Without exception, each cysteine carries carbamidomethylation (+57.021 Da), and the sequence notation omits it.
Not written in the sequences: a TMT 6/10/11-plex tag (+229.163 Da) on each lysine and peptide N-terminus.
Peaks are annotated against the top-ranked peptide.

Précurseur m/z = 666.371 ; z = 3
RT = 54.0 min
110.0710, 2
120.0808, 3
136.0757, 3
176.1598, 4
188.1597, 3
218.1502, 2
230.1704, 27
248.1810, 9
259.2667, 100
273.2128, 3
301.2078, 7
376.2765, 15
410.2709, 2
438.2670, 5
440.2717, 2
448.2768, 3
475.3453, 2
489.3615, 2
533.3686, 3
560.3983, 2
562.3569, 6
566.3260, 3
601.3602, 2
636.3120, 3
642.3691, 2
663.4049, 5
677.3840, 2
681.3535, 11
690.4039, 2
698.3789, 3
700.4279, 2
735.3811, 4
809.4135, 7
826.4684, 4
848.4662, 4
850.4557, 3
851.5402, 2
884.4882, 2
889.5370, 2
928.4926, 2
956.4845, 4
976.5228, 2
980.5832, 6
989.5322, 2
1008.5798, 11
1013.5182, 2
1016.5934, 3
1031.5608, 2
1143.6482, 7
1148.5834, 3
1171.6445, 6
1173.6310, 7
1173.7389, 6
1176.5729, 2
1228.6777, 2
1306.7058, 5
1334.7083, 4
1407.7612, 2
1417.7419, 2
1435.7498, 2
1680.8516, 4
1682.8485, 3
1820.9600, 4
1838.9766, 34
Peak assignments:
- y1 +K, 376.2765
- y2 +W, 562.3569
- y3 +T, 663.4049
- y4 +Y, 826.4684
- y5 +Y, 989.5322
- b3++ +YKE, 440.2717
- b4 +E, 1008.5798
- b5 +Y, 1171.6445
- b6 +Y, 1334.7083
- b7 +T, 1435.7498
- b7-H2O, 1417.7419
- a3, 851.5402
- a4, 980.5832
- a5, 1143.6482
- a6, 1306.7058
- a7, 1407.7612
- immonium Y, 136.0757
- cleaved tag, 230.1704
Assignment: YKEEYYTWK, probability 0.99
Mods: only the fixed ones
Matched intensity: 28%
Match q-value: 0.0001
Protein match: Uncharacterized protein YnzH (ynzH, O31802)
Measured neutral mass: 1996.091 Da
Stretches of unproven order: Y1-E3
Probable second peptide in the scan: AHQDQFQLVSM[Oxidation]SFGR (3+, m/z 666.00): b2 438.2670, b3 566.3260, b4 681.3535, b5 809.4135, b6 956.4845

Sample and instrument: The sample was taken from Bacillus subtilis PY79. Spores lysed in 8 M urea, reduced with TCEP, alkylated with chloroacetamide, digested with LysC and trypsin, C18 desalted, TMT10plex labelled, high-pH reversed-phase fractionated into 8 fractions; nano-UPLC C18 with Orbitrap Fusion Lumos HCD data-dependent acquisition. Experimental condition: strain: PY79; material: mature spores; extract: high pH reversed-phase peptide fraction; fraction: 5. The digesting enzyme was trypsin.